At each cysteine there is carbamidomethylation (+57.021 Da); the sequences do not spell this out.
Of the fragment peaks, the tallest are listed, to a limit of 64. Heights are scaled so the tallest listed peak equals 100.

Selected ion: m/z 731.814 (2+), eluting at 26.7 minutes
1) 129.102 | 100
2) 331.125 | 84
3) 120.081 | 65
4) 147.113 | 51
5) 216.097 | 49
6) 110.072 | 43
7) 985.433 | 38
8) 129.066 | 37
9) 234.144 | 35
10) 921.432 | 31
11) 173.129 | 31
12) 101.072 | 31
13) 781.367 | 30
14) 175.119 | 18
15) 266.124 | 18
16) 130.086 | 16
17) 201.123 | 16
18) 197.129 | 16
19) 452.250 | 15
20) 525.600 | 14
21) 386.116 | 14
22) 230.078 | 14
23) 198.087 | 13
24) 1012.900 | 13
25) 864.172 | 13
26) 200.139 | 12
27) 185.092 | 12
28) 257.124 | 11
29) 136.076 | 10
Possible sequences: {"TNDFGM[+15.9949]AEEFASK": "very strong"}
Share of listed intensity explained: 64% | Cleavages seen: 7 of 12 | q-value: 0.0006
Marked peaks: 120.081: Imm-F | 129.102: y1-H2O | 130.086: y1-NH3 | 147.113: y1 | 198.087: b2-H2O | 216.097: b2 | 230.078: int ND | 234.144: y2 | 331.125: b3 | 452.250: y4 | 781.367: y7 | 921.432: y9-CH4SO | 985.433: y9

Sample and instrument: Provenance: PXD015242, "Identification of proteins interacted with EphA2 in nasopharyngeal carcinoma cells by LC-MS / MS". The sample derives from Homo sapiens. The study sought proteins that interact with the receptor tyrosine kinase EphA2 in nasopharyngeal carcinoma cells. EphA2 complexes were co-immunoprecipitated from 5-8F cell lysates, resolved by SDS-PAGE, and the whole lane was cut into bands of different molecular weight; each band was analysed by LC-MS/MS in three replicates. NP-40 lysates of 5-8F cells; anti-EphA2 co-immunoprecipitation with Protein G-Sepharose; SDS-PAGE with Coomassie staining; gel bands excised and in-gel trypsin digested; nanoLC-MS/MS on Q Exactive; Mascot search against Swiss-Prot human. Sample conditions: strain: 5-8F nasopharyngeal carcinoma cell line; material: cell lysate; health: nasopharyngeal carcinoma; extract: anti-EphA2 co-immunoprecipitate, SDS-PAGE in-gel tryptic digest. The proteins underwent trypsin digestion. MS2 spectra: HCD, acquired on Q Exactive.